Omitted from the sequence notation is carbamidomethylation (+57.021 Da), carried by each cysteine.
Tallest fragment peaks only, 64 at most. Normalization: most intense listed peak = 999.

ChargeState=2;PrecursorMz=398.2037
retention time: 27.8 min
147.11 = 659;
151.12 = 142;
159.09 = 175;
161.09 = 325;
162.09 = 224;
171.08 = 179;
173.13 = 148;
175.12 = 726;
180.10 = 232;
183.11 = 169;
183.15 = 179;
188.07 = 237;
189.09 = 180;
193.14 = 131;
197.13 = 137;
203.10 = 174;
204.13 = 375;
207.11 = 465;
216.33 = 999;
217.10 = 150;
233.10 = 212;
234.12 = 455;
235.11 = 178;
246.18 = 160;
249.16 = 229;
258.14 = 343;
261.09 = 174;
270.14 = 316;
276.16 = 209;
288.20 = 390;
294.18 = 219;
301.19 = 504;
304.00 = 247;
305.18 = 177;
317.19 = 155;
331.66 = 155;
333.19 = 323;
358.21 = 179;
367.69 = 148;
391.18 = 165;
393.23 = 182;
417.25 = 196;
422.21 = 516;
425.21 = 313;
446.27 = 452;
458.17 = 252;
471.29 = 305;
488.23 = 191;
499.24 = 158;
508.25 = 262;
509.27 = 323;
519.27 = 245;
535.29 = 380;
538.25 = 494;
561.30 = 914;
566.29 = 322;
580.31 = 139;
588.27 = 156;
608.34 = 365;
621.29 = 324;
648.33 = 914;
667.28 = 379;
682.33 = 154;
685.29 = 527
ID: FSDITGR
ID confidence: 99%
Calculated monoisotopic mass: 794.3923 Da
Precursor mass error: +0.7 ppm
Cleavages seen: 5 of 6
Protein: Dysferlin (DYSF, A6QQP7)
Protein positions: 906-912
Protein's organism: Bos taurus
Precursor neutral mass: 794.393 Da
Residues whose order the peaks leave open: T5-G6
Peak annotations: 175.12 -> y1+; 207.11 -> a2+; 217.10 -> b2-H2O+; 235.11 -> b2+; 333.19 -> y3+; 446.27 -> y4+; 561.30 -> y5+; 621.29 -> b6+; 648.33 -> y6+

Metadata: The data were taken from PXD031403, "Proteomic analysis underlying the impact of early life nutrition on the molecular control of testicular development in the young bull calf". Species sampled: Bos taurus. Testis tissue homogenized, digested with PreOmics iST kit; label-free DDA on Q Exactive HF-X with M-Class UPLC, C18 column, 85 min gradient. The sample: material: testes parenchyma. The sample was digested using trypsin. Precursors were fragmented using HCD.